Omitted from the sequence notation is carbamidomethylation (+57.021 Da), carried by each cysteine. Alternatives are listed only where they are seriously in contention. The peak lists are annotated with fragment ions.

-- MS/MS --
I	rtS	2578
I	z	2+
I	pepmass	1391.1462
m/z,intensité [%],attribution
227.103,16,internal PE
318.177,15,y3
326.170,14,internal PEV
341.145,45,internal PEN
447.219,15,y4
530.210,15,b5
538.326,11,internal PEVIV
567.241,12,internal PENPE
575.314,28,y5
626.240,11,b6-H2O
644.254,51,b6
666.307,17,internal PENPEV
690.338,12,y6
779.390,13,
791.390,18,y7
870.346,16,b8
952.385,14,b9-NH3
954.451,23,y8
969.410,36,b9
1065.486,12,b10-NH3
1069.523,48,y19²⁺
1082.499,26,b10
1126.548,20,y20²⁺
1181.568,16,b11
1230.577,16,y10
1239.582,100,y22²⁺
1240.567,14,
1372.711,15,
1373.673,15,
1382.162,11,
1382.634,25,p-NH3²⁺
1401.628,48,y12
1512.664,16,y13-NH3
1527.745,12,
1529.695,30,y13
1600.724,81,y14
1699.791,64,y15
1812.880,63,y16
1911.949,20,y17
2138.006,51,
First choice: TSDPENPEVIVAQGNFEYTDKEGNK, 99%
PTMs: none; Chemical formula: C119H181N31O46; Mass error: +0.1 ppm; Explained intensity: 88%; Bonds covered: 16 of 24

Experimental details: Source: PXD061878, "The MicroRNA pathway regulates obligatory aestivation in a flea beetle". This one is from Psylliodes chrysocephalus. Sample details: material: whole body, adult females (pool of 4). Enzyme: trypsin. Which instrument and fragmentation? Q Exactive and HCD.